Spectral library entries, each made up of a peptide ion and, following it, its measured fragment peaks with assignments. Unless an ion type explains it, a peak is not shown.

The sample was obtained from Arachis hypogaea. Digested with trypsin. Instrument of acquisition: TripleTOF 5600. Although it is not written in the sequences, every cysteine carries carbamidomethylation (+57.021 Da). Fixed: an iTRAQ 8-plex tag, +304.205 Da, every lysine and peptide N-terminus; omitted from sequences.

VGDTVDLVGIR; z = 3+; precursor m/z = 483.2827
143.117	11.3 = GI-CO internal,
158.091	10.7 = y1-NH3,
171.113	5.1 = GI internal,
173.127	9.0 = TV-CO internal,
175.118	24.8 = y1,
185.164	4.6 = LV-CO internal,
201.122	20.7 = TV internal,
213.160	3.4 = LV internal,
215.102	2.9 = VD internal,
229.118	12.7 = DL internal,
256.093	7.9 = GDT-H2O internal,
270.180	2.9 = LVG internal,
271.175	5.8 = y2-NH3,
274.103	4.5 = GDT internal,
288.200	4.6 = y2,
305.209	18.1 = cleaved tag,
316.147	4.1 = DTV internal,
328.196	19.1 = y3-NH3,
345.224	42.8 = y3,
376.284	8.1 = a1,
385.207	5.3 = DLVG internal,
404.277	41.8 = b1,
427.263	8.5 = y4-NH3,
444.294	40.6 = y4,
461.296	17.5 = b2,
557.378	37.9 = y5,
576.328	62.5 = b3,
655.383	3.8 = y6-NH3,
659.371	16.7 = b4-H2O,
672.404	100.0 = y6,
677.373	4.0 = b4,
771.472	8.3 = y7,
891.483	17.1 = b6
Assignment confidence: 0.99

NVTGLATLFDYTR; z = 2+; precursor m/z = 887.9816
158.093	33.8 = y1-NH3,
175.118	100.0 = y1,
419.251	84.6 = b1,
439.229	56.3 = y3,
490.327	36.3 = a2,
518.317	68.7 = b2,
879.471	53.7 = precursor-NH3++,
1099.573	35.9 = y9,
1156.594	67.9 = y10,
1257.656	51.3 = y11,
1336.752	40.1 = b10
Assignment confidence: 0.99

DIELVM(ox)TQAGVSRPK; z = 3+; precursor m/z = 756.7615
305.213	17.2 = cleaved tag,
400.229	19.9 = GVSR internal,
420.236	100.0 = b1,
451.315	44.9 = y1,
533.325	30.4 = b2,
548.370	32.3 = y2,
662.377	67.3 = b3,
774.468	12.4 = y4-NH3,
947.589	17.3 = y6,
1146.691	30.4 = y8,
1247.722	27.7 = y9
Assignment confidence: 0.99